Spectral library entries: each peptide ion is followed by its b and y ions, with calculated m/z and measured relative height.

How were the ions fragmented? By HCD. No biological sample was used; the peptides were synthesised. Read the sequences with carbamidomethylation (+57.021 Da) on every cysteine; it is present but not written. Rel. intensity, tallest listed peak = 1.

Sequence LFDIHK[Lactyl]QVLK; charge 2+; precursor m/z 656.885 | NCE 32
```
147.113,0.248 (y(1))
260.197,0.185 (y(2))
261.160,0.311 (b(2))
359.265,0.028 (y(3))
376.187,1.000 (b(3))
412.753,0.055 (y(6)^2)
477.756,0.017 (b(7)^2)
489.271,0.006 (b(4))
526.809,0.139 (y(8)^2)
600.343,0.108 (y(9)^2)
626.330,0.011 (b(5))
687.440,0.116 (y(5))
824.499,0.116 (y(6))
826.446,0.021 (b(6))
937.583,0.070 (y(7))
954.504,0.052 (b(7))
1166.657,0.015 (b(9))
1199.678,0.004 (y(9))
```

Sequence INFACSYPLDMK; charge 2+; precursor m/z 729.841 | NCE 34
```
147.113,0.434 (y(1))
228.134,0.041 (b(2))
278.153,1.000 (y(2))
393.180,0.195 (y(3))
506.264,0.029 (y(4))
603.317,0.658 (y(5))
766.380,0.019 (y(6))
1066.503,0.022 (b(9))
```

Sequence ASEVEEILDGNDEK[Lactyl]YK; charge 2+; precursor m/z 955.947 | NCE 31
```
147.113,0.336 (y(1))
159.076,0.387 (b(2))
288.119,0.691 (b(3))
310.176,0.286 (y(2))
387.187,0.556 (b(4))
510.292,0.369 (y(3))
516.230,0.182 (b(5))
633.814,0.022 (y(10)^2)
639.335,0.389 (y(4))
645.273,0.379 (b(6))
754.362,0.236 (y(5))
758.357,0.242 (b(7))
762.857,0.010 (y(12)^2)
801.362,0.008 (b(14)^2)
812.391,0.048 (y(13)^2)
868.405,0.110 (y(6))
871.441,0.044 (b(8))
925.426,0.632 (y(7))
986.468,0.013 (b(9))
1040.453,0.819 (y(8))
1043.489,0.005 (b(10))
1153.537,1.000 (y(9))
1266.621,0.396 (y(10))
1272.559,0.010 (b(12))
1395.664,0.262 (y(11))
1524.706,0.118 (y(12))
1623.775,0.026 (y(13))
```

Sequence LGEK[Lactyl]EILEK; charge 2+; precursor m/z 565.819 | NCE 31
```
147.113,0.927 (y(1))
171.113,0.297 (b(2))
276.155,0.421 (y(2))
300.155,0.138 (b(3))
389.239,0.332 (y(3))
416.245,0.246 (y(6)^2)
428.245,0.003 (b(7)^2)
480.766,0.048 (y(7)^2)
500.271,0.188 (b(4))
502.324,0.160 (y(4))
509.277,0.236 (y(8)^2)
629.314,0.180 (b(5))
631.366,0.311 (y(5))
742.398,0.206 (b(6))
831.482,0.321 (y(6))
855.482,0.015 (b(7))
960.525,0.200 (y(7))
1017.546,1.000 (y(8))
```

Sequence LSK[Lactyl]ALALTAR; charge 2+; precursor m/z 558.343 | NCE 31
```
175.119,1.000 (y(1))
201.123,0.203 (b(2))
246.156,0.425 (y(2))
347.204,0.145 (y(3))
358.227,0.031 (y(7)^2)
401.239,0.268 (b(3))
458.285,0.085 (y(8)^2)
472.277,0.136 (b(4))
501.801,0.044 (y(9)^2)
531.325,0.554 (y(5))
585.361,0.047 (b(5))
644.409,0.584 (y(6))
656.398,0.019 (b(6))
715.446,0.742 (y(7))
915.562,0.193 (y(8))
1002.594,0.125 (y(9))
```

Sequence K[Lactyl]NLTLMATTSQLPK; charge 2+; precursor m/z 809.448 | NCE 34
```
147.113,0.153 (y(1))
244.166,0.019 (y(2))
315.166,1.000 (b(2))
428.250,0.252 (b(3))
652.368,0.028 (y(12)^2)
945.507,0.207 (b(8))
1190.645,0.505 (y(11))
1303.729,0.141 (y(12))
1417.772,0.032 (y(13))
```

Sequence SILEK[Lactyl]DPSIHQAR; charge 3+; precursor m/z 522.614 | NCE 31
```
175.119,0.154 (y(1))
201.123,0.651 (b(2))
246.156,0.119 (y(2))
256.140,0.087 (y(4)^2)
312.682,0.033 (y(5)^2)
314.207,0.103 (b(3))
356.198,0.052 (y(6)^2)
374.215,0.204 (y(3))
404.725,0.907 (y(7)^2)
443.250,0.173 (b(4))
462.238,0.169 (y(8)^2)
511.274,0.446 (y(4))
562.296,0.377 (y(9)^2)
624.358,0.096 (y(5))
626.818,0.265 (y(10)^2)
643.366,0.007 (b(5))
660.843,0.008 (b(11)^2)
683.360,0.296 (y(11)^2)
696.362,0.010 (b(12)^2)
711.390,0.116 (y(6))
739.902,0.003 (y(12)^2)
758.393,0.020 (b(6))
808.442,1.000 (y(7))
855.446,0.019 (b(7))
923.469,0.253 (y(8))
942.478,0.003 (b(8))
1123.585,0.080 (y(9))
1252.628,0.006 (y(10))
```

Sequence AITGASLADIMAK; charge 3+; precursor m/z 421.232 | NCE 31
```
147.113,0.414 (y(1))
185.128,0.296 (b(2))
218.150,0.558 (y(2))
231.641,0.019 (y(4)^2)
343.198,0.109 (b(4))
349.190,0.467 (y(3))
381.215,0.018 (y(7)^2)
414.235,0.124 (b(5))
462.274,0.381 (y(4))
501.267,0.265 (b(6))
539.284,0.060 (y(11)^2)
577.301,1.000 (y(5))
614.351,0.170 (b(7))
648.339,0.931 (y(6))
761.423,0.173 (y(7))
848.455,0.169 (y(8))
913.499,0.035 (b(10))
919.492,0.046 (y(9))
976.513,0.004 (y(10))
```

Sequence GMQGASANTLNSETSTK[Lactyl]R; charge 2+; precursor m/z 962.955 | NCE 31
```
175.119,0.652 (y(1))
189.069,0.323 (b(2))
317.128,0.073 (b(3))
374.149,0.235 (b(4))
375.235,0.191 (y(2))
445.186,0.046 (b(5))
476.283,0.181 (y(3))
532.218,0.139 (b(6))
554.286,0.061 (y(9)^2)
563.315,0.568 (y(4))
603.255,0.170 (b(7))
664.362,0.230 (y(5))
697.350,0.060 (y(12)^2)
717.298,0.062 (b(8))
793.405,0.200 (y(6))
818.346,0.062 (b(9))
868.924,0.109 (y(16)^2)
880.437,0.524 (y(7))
931.430,0.029 (b(10))
994.480,1.000 (y(8))
1045.473,0.023 (b(11))
1107.564,0.479 (y(9))
1208.612,0.412 (y(10))
1322.655,0.919 (y(11))
1393.692,0.463 (y(12))
1449.627,0.041 (b(15))
1480.724,0.827 (y(13))
1551.761,0.077 (y(14))
1608.782,0.256 (y(15))
1736.841,0.023 (y(16))
```

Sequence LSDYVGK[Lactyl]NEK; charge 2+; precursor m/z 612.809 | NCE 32
```
147.113,0.274 (y(1))
201.123,0.296 (b(2))
276.155,0.033 (y(2))
316.150,0.392 (b(3))
373.706,0.076 (y(6)^2)
390.198,0.199 (y(3))
418.213,0.006 (b(7)^2)
479.214,0.050 (b(4))
556.267,0.042 (y(9)^2)
578.282,0.009 (b(5))
590.314,0.157 (y(4))
635.304,0.053 (b(6))
647.336,1.000 (y(5))
746.404,0.428 (y(6))
909.468,0.155 (y(7))
1024.495,0.326 (y(8))
1111.527,0.272 (y(9))
```

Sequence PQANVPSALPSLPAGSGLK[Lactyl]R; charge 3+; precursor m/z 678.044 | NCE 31
```
175.119,0.476 (y(1))
226.119,0.340 (b(2))
273.174,0.043 (y(4)^2)
297.156,0.111 (b(3))
375.235,0.058 (y(2))
411.199,0.051 (b(4))
429.246,0.477 (y(8)^2)
485.788,0.057 (y(9)^2)
510.267,0.309 (b(5))
545.341,0.100 (y(4))
577.830,0.185 (y(11)^2)
632.373,0.084 (y(5))
669.891,0.005 (y(13)^2)
689.394,0.412 (y(6))
694.352,0.043 (b(7))
713.407,0.024 (y(14)^2)
760.431,0.135 (y(7))
765.389,0.251 (b(8))
857.484,1.000 (y(8))
878.473,0.212 (b(9))
929.507,0.045 (b(19)^2)
970.568,0.013 (y(9))
975.526,0.013 (b(10))
1057.600,0.126 (y(10))
1154.653,0.280 (y(11))
```

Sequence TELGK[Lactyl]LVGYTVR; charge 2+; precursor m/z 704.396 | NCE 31
```
175.119,0.155 (y(1))
231.098,0.425 (b(2))
274.187,0.053 (y(2))
344.182,0.080 (b(3))
347.698,0.143 (y(6)^2)
375.235,0.120 (y(3))
538.298,0.029 (y(4))
595.320,0.315 (y(5))
601.319,0.053 (b(5))
694.388,1.000 (y(6))
714.403,0.026 (b(6))
807.472,0.261 (y(7))
1007.588,0.038 (y(8))
1064.610,0.200 (y(9))
1134.604,0.016 (b(10))
1177.694,0.109 (y(10))
```